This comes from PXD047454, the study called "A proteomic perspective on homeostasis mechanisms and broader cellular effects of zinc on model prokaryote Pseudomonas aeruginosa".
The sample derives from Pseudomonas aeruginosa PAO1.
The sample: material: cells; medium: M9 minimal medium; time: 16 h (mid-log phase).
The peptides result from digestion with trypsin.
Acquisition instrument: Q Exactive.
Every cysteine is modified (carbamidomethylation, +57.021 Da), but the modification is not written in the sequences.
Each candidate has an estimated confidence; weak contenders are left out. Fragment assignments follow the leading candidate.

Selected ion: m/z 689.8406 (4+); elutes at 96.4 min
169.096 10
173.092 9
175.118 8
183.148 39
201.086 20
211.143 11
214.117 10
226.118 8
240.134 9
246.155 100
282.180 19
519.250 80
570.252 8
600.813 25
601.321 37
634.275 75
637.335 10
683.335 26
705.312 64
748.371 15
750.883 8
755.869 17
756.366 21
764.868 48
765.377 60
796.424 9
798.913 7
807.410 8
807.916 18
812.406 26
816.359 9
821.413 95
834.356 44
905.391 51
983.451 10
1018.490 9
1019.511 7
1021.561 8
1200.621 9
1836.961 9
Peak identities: 173.092: internal AE-CO, 175.118: y1, 183.148: internal LP-CO, 201.086: internal AE, 211.143: internal LP, 226.118: internal PQ, 246.155: y2, 282.180: internal PIA, 519.250: y5, 570.252: internal PQQTD, 634.275: y6, 683.335: b13++, 705.312: y7, 755.869: b14-H2O++, 756.366: b14-NH3++, 764.868: b14++, 765.377: b14++ 13C, 796.424: b8, 812.406: b15-H2O++, 821.413: b15++, 834.356: y8, 905.391: y9
Peptide call: TGTITHGKPQQTDYLPIAEADGTDAR [confident, 99%]
Modifications: none
Error: -2.9 ppm
Explained intensity: 79%
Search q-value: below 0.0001
From protein: P-type Zn(2+) transporter (PA3690, Q9HXV0)
Protein's organism: Pseudomonas aeruginosa
Observed mass: 2755.333 Da
Order not shown by the fragments: T1-K8, P9-D13, P16-I17, G22-D24